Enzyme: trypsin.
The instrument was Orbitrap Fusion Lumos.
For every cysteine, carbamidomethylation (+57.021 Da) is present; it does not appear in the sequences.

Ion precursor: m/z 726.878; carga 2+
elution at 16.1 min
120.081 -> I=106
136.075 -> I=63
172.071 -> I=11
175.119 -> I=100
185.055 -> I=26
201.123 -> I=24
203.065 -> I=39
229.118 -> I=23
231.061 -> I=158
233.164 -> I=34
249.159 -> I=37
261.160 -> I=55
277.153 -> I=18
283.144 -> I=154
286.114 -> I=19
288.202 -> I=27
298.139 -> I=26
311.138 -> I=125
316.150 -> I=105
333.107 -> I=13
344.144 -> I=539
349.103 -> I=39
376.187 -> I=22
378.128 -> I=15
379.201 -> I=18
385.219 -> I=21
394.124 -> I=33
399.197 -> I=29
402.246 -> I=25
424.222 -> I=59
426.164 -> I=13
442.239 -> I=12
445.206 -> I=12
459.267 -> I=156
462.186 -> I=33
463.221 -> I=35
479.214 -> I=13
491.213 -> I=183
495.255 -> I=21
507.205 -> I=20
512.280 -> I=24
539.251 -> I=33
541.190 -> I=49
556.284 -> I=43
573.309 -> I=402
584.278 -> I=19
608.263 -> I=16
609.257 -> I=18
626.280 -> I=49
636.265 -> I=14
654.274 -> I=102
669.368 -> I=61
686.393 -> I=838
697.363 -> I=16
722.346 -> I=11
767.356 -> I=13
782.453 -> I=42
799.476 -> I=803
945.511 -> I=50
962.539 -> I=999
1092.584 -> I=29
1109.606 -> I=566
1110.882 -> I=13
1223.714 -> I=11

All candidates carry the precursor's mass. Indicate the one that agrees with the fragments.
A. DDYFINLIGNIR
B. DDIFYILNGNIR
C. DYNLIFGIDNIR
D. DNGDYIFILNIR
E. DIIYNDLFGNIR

B, which is DDIFYILNGNIR. Tally of matched b and y ions: 10 for A, 15 for B, 4 for C, 4 for D and 7 for E.

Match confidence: 0.99
Peak assignments:
120.081 → imm. F
136.075 → imm. Y
172.071 → int NG
175.119 → y_1
201.123 → int DI-CO
203.065 → a_2
229.118 → int DI
231.061 → b_2
233.164 → int IF-CO
249.159 → int YI-CO
261.160 → int IF
277.153 → int YI
283.144 → int FY-CO
286.114 → int NGN
288.202 → y_2
311.138 → int FY
316.150 → a_3
344.144 → b_3
376.187 → int DIF
385.219 → y_3-NH3
399.197 → int LNGN
402.246 → y_3
424.222 → int IFY
442.239 → y_4-NH3
459.267 → y_4
463.221 → a_4
491.213 → b_4
539.251 → int DIFY
556.284 → y_5-NH3
573.309 → y_5
626.280 → a_5
636.265 → b_5-H2O
654.274 → b_5
669.368 → y_11++
686.393 → y_6
767.356 → b_6
782.453 → y_7-NH3
799.476 → y_7
945.511 → y_8-NH3
962.539 → y_8
1092.584 → y_9-NH3
1109.606 → y_9